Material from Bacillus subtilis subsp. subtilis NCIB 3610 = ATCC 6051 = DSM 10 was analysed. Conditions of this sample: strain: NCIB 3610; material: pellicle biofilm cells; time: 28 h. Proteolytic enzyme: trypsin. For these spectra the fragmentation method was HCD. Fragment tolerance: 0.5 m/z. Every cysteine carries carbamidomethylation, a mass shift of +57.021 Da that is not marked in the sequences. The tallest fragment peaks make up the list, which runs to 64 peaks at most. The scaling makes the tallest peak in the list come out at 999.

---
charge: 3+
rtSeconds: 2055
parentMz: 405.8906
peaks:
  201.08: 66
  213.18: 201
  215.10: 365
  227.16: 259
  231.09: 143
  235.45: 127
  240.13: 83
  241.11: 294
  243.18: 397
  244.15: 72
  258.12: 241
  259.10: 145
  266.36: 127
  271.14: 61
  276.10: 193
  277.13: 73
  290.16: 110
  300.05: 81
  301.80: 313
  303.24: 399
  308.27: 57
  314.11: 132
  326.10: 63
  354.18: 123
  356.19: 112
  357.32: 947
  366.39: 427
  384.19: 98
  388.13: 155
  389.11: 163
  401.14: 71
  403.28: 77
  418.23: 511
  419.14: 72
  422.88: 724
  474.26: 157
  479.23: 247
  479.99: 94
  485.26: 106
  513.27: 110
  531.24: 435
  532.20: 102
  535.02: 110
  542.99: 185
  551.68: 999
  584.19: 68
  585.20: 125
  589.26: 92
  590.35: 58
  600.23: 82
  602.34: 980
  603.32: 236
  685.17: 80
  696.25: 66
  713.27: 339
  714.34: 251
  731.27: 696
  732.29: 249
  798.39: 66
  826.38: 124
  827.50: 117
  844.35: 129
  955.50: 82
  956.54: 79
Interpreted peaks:
231.09: a2
241.11: b2-H2O
266.36: y4^2
301.80: y5^2
303.24: y2
354.18: b3-H2O
366.39: y6^2
401.14: y3-NH3
418.23: y3
419.14: y3 iso1
422.88: y7^2
479.23: y8^2
485.26: b4
513.27: y4-H2O
531.24: y4
532.20: y4 iso1
602.34: y5
603.32: y5 iso1
731.27: y6
732.29: y6 iso1
798.39: b7
844.35: y7
Ranked matches:
1) EELLEAIDRK: 0.99
Modifications: none
Calculated mass: 1214.6507 Da
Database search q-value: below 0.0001